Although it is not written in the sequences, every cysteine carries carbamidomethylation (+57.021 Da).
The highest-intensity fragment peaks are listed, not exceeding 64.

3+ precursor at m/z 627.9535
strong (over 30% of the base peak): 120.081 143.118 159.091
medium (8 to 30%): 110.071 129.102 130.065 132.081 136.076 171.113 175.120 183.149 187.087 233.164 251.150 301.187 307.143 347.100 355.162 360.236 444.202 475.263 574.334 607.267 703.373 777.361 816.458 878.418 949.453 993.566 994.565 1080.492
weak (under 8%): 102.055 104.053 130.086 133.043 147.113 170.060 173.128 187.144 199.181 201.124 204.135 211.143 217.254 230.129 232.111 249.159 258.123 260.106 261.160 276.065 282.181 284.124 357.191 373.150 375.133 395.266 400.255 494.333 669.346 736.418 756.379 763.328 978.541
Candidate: GLWADCVMATGLYHCK (0.99)
PTMs: only the fixed ones | Chemical formula: C82H124N22O23S3 | Error: +0.8 ppm | Share of listed intensity explained: 55% | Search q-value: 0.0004 | Protein's organism: Homo sapiens | Neutral mass: 1880.839 Da
Identified fragments: 104.053 -> Imm-M; 110.071 -> Imm-H; 129.102 -> y1-H2O; 130.086 -> y1-NH3; 133.043 -> Imm-C(cam); 136.076 -> Imm-Y; 143.118 -> a2; 147.113 -> y1; 159.091 -> Imm-W; 171.113 -> b2; 230.129 -> WA-CO internal; 232.111 -> CV-CO internal; 258.123 -> WA internal; 260.106 -> CV internal; 276.065 -> DC internal; 307.143 -> y2; 347.100 -> ADC internal; 357.191 -> b3; 373.150 -> WAD internal; 375.133 -> DCV internal; 444.202 -> y3; 607.267 -> y4; 763.328 -> y13(2+); 777.361 -> y6; 878.418 -> y7; 949.453 -> y8; 1080.492 -> y9

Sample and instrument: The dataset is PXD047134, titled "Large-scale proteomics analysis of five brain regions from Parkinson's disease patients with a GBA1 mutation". Material from Homo sapiens was analysed. Conditions of this sample: material: brain tissue; clinical group: control. The digesting enzyme was trypsin. Data were collected with HCD fragmentation on Q Exactive HF.